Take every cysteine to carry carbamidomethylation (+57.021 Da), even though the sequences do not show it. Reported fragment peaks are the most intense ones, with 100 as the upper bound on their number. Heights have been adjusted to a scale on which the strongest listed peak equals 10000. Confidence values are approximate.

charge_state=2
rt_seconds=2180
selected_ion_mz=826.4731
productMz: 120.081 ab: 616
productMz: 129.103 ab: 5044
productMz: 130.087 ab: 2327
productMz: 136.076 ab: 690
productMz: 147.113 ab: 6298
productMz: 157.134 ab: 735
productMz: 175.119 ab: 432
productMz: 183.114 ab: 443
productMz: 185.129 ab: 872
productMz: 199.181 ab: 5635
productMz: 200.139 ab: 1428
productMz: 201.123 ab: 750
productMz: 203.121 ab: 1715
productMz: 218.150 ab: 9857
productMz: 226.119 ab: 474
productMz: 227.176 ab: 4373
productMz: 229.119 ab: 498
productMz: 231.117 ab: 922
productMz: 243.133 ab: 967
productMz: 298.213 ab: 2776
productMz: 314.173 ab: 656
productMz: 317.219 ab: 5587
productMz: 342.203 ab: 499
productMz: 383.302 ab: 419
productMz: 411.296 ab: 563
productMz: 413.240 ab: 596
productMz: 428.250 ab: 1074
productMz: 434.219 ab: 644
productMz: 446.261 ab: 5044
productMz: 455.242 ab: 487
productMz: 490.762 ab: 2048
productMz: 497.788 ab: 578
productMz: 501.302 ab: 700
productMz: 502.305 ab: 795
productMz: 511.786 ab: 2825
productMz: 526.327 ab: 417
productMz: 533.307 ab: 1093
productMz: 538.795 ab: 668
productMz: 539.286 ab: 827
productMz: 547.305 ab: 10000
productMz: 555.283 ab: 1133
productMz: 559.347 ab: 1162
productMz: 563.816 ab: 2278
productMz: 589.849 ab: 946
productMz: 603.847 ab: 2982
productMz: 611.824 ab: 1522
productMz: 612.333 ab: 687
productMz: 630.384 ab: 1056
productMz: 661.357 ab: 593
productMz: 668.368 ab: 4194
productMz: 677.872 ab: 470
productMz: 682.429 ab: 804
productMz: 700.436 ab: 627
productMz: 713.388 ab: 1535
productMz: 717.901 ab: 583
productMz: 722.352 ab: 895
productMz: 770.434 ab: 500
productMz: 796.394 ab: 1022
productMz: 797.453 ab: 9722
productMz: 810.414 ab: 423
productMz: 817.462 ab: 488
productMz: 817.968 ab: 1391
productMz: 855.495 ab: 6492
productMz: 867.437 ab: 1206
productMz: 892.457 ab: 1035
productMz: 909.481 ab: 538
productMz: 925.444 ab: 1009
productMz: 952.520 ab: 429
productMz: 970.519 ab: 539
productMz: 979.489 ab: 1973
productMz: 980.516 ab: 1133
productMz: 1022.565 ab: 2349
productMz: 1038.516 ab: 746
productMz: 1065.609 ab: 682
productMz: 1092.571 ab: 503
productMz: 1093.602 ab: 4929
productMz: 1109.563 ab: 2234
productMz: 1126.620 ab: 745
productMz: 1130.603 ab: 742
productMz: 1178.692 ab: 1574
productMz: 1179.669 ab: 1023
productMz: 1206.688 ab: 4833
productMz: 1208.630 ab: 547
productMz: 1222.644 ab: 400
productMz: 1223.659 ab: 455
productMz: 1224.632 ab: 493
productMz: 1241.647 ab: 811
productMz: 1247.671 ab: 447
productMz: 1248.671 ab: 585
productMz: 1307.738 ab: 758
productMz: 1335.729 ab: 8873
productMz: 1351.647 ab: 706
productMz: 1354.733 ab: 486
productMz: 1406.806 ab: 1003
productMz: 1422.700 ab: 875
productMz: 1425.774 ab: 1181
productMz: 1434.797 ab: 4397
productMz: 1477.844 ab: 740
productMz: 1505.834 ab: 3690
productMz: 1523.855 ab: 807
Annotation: 147.11 is y1 +K, 218.15 is y2 +A, 317.22 is y3 +V, 446.26 is y4 +E, 559.35 is y5 +I, 630.38 is y6 +A, 855.50 is y8 +PQ, 428.25 is y8++, 970.52 is y9 +D, 1126.62 is y10 +R, 563.82 is y10++, 1241.65 is y11 +D, 1354.73 is y12 +I, 677.87 is y12++, 1425.77 is y13 +A, 713.39 is y13++, 227.18 is b2 +LI, 298.21 is b3 +A, 411.30 is b4 +I, 526.33 is b5 +D, 682.43 is b6 +R, 797.45 is b7 +D, 1022.57 is b9 +PQ, 511.79 is b9++, 1093.60 is b10 +A, 547.31 is b10++, 1206.69 is b11 +I, 603.85 is b11++, 1335.73 is b12 +E, 668.37 is b12++, 1434.80 is b13 +V, 717.90 is b13++, 1505.83 is b14 +A, 129.10 is y1-H2O, 130.09 is y1-NH3, 200.14 is y2-H2O, 201.12 is y2-NH3, 952.52 is y9-H2O, 1224.63 is y11-NH3, 538.80 is b10-NH3++, 199.18 is a2, 383.30 is a4, 1065.61 is a10, 1178.69 is a11, 1307.74 is a12, 1406.81 is a13, 1477.84 is a14, 817.46 is parent-H2O++, 817.97 is parent-NH3++, 157.13 is IA-CO internal, 185.13 is IA internal, 226.12 is PQ internal, 229.12 is ID internal, 243.13 is IE internal, 314.17 is AIE internal, 342.20 is IEV internal, 413.24 is IAID internal, 539.29 is PQAIE internal
Candidate: LIAIDRDPQAIEVAK (prob. 99%)
Chemical formula: C73H126N20O23
Calculated monoisotopic mass: 1650.9305 Da
Mass error: +0.7 ppm
Matched intensity: 80%
Bond coverage: 12 of 14
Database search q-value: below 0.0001
Protein match: Ribosomal RNA small subunit methyltransferase H (rsmH, Q7N139)
Position in protein: 52-66
Taxon: Photorhabdus laumondii
Precursor neutral mass: 1650.932 Da

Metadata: The biological source of the sample is Photorhabdus laumondii. Proteolysis: trypsin. The data come from Q Exactive.